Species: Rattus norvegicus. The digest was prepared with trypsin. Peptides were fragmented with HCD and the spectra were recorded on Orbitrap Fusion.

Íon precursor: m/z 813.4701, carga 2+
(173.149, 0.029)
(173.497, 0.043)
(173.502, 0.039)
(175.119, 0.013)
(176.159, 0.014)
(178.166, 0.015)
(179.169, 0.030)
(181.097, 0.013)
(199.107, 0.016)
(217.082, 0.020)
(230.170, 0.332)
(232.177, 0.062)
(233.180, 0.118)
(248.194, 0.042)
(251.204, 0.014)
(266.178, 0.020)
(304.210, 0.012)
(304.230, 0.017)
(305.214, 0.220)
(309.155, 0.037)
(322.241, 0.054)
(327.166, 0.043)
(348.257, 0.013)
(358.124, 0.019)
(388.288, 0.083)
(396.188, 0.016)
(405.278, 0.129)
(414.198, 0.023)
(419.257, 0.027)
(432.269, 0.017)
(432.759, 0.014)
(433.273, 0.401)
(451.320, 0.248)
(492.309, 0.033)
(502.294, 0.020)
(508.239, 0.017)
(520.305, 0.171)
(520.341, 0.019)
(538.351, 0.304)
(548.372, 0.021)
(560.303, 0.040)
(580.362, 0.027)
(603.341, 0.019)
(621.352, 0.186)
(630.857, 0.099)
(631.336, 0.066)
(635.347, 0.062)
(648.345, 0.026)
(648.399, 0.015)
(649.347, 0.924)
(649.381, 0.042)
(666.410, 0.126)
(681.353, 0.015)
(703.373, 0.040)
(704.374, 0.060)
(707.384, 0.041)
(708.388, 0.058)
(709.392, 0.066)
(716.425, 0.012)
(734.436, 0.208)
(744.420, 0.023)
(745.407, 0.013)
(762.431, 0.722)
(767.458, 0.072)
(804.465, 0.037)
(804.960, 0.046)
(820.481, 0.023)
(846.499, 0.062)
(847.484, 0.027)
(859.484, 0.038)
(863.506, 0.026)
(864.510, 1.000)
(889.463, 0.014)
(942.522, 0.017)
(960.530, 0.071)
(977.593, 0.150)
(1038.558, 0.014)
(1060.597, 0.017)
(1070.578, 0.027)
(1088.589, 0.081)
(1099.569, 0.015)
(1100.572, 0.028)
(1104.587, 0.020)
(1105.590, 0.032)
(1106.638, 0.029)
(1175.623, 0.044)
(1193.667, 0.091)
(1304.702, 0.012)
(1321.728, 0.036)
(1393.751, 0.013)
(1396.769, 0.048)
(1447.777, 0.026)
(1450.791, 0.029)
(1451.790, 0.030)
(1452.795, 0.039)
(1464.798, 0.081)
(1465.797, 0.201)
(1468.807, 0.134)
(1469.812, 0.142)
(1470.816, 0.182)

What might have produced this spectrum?
1. (tmtpro)-QSELPTQSK(tmtpro): 99%

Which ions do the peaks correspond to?
451.32	y_1+
538.35	y_2+
666.41	y_3+
767.46	y_4+
864.51	y_5+
432.76	y_5++
977.59	y_6+
1106.64	y_7+
1193.67	y_8+
433.27	b_1+
520.31	b_2+
649.35	b_3+
762.43	b_4+
859.48	b_5+
960.53	b_6+
1088.59	b_7+
1175.62	b_8+
520.34	y_2-H2O+
648.40	y_3-H2O+
649.38	y_3-NH3+
846.50	y_5-H2O+
847.48	y_5-NH3+
502.29	b_2-H2O+
631.34	b_3-H2O+
744.42	b_4-H2O+
745.41	b_4-NH3+
942.52	b_6-H2O+
1070.58	b_7-H2O+
405.28	a_1+
492.31	a_2+
621.35	a_3+
734.44	a_4+
1060.60	a_7+
804.47	precursor-H2O++
804.96	precursor-NH3++
181.10	internal PT-H2O
199.11	internal PT
217.08	internal SE
309.16	internal PTQ-H2O
327.17	internal PTQ
414.20	internal PTQS
305.21	whole tag

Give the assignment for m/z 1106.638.
The annotation at m/z 1106.638 is y_7+, which stands for the last 7 residues (ELPTQSK), charge 1+.